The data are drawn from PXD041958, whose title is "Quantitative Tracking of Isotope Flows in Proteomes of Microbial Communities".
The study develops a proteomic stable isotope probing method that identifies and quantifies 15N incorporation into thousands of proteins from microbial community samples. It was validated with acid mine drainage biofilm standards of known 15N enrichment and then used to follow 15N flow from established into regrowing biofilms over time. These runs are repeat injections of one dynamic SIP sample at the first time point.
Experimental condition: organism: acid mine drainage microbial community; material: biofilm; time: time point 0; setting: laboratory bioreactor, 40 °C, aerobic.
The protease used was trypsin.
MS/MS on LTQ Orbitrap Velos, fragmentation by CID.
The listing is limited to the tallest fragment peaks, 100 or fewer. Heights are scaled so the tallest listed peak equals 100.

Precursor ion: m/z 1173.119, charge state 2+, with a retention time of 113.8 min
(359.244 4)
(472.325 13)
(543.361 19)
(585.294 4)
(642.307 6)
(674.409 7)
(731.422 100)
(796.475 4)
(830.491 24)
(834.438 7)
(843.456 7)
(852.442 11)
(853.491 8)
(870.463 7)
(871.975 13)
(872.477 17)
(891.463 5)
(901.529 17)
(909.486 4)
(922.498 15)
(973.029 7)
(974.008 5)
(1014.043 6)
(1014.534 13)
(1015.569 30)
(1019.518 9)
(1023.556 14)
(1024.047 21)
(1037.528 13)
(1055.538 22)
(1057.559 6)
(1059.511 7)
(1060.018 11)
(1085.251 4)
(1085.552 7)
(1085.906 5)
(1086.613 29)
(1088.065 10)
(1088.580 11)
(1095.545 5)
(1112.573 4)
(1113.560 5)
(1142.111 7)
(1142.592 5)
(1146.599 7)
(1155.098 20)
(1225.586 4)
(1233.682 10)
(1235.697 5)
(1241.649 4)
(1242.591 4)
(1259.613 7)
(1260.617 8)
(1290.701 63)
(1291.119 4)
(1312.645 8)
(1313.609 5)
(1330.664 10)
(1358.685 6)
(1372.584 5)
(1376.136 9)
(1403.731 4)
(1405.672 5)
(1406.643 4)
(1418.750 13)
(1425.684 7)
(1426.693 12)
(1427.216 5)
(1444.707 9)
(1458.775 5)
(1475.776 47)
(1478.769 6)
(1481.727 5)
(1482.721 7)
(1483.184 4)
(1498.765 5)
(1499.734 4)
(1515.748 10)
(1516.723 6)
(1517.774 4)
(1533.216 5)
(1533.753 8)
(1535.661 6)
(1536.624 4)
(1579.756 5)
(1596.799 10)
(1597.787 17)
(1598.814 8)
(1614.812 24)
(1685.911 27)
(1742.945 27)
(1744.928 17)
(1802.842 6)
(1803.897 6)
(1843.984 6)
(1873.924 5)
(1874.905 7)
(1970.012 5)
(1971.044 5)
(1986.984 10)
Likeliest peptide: GIETTTGPLGQGFANAVGMALALR (very strong, 99%)
Mods: none | Formula: C102H169N29O32S | Measured neutral mass: 2344.223 Da
Peak annotations:
359.244: y3
472.325: y4
543.361: y5
674.409: y6
731.422: y7
830.491: y8
901.529: y9
1015.569: y10
1086.613: y11
1233.682: y12
1290.701: y13
1418.750: y14
1475.776: y15
1685.911: y17
843.456: y17 2+
1742.945: y18
871.975: y18 2+
1843.984: y19
922.498: y19 2+
973.029: y20 2+
1023.556: y21 2+
1088.065: y22 2+
870.463: b9
1055.538: b11
1112.573: b12
1259.613: b13
1330.664: b14
1444.707: b15
1515.748: b16
1614.812: b17
1802.842: b19
1873.924: b20
1986.984: b21
1458.775: y15-NH3
1014.534: y21-H2O 2+
585.294: b6-H2O
642.307: b7-H2O
852.442: b9-H2O
1037.528: b11-H2O
1095.545: b12-NH3
1242.591: b13-NH3
1312.645: b14-H2O
1426.693: b15-H2O
1596.799: b17-H2O
1597.787: b17-NH3
872.477: y18 2+ 13C
1260.617: b13 13C